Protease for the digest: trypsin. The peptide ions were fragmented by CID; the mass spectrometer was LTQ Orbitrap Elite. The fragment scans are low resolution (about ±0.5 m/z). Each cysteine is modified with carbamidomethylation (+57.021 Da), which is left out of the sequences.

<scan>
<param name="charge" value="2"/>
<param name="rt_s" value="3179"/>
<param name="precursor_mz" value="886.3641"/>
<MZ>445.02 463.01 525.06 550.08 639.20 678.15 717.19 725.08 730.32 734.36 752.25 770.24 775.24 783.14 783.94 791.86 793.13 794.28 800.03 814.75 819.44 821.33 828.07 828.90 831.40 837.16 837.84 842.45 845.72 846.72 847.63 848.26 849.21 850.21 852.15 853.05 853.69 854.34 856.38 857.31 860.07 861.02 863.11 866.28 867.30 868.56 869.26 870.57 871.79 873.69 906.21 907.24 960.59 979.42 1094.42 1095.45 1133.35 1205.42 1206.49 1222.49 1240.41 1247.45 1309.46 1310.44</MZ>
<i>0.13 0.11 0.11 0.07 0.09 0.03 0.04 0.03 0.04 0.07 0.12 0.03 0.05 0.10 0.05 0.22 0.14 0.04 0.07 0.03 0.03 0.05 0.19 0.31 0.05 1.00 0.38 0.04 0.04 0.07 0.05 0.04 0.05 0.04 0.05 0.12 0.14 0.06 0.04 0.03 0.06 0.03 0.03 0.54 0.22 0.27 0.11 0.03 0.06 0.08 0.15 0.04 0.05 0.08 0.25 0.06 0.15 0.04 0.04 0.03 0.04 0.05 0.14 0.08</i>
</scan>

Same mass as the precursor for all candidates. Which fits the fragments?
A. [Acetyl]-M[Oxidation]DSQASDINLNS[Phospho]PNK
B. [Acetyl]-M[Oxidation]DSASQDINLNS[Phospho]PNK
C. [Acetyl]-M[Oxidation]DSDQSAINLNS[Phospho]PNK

It's B: [Acetyl]-M[Oxidation]DSASQDINLNS[Phospho]PNK. Count the b and y ions that match: 13 for A, 17 for B and 11 for C.

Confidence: very high
Peak labels: 445.02 b4-H2O+; 463.01 b4+; 525.06 y4+; 550.08 b5+; 639.20 y5+; 678.15 b6+; 752.25 y6+; 775.24 b7-H2O+; 791.86 y14++; 793.13 b7+; 794.28 b7+ M+1; 837.16 p-H3PO4++; 848.26 y7-H2O+; 849.21 y7-NH3+; 866.28 y7+; 867.30 y7+ M+1; 906.21 b8+; 907.24 b8+ M+1; 979.42 y8+; 1094.42 y9+; 1095.45 y9+ M+1; 1133.35 b10+; 1205.42 y10-NH3+; 1222.49 y10+; 1247.45 b11+; 1309.46 y11+; 1310.44 y11+ M+1